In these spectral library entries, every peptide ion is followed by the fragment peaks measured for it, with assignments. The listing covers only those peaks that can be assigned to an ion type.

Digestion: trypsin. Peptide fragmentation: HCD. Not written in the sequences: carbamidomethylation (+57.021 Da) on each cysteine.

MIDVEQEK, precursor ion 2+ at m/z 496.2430
104.053 393 imm. M
129.102 160 y(1)-H2O
130.086 35 y(1)-NH3
147.113 78 y(1)
187.107 85 internal DV-CO
201.123 14 internal ID-CO
215.102 68 internal DV
217.137 999 a(2)
229.119 40 internal ID
240.098 82 internal EQ-H2O
245.132 89 b(2)
258.108 101 internal EQ
258.144 54 y(2)-H2O
276.155 82 y(2)
344.145 67 internal DVE
357.179 22 internal VEQ
360.160 43 b(3)
386.206 73 y(3)-H2O
404.214 87 y(3)
472.206 44 internal DVEQ
486.218 13 internal VEQE
515.245 48 y(4)-H2O
533.256 103 y(4)
632.322 131 y(5)
729.345 17 y(6)-H2O
747.351 483 y(6)
860.431 132 y(7)
Confidence: near certain

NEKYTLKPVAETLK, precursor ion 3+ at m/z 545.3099
169.134 308 internal PV-CO
197.129 154 internal PV
216.097 247 a(2)
268.165 172 internal PVA
361.245 259 y(3)
379.227 474 y(7)^2
397.209 203 internal PVAE
535.250 114 b(4)
561.324 422 y(5)
631.876 140 y(11)^2
636.298 132 b(5)
660.392 220 y(6)
695.917 144 y(12)^2
731.373 143 b(6)-H2O
749.382 125 b(6)
757.442 999 y(7)
Confidence: near certain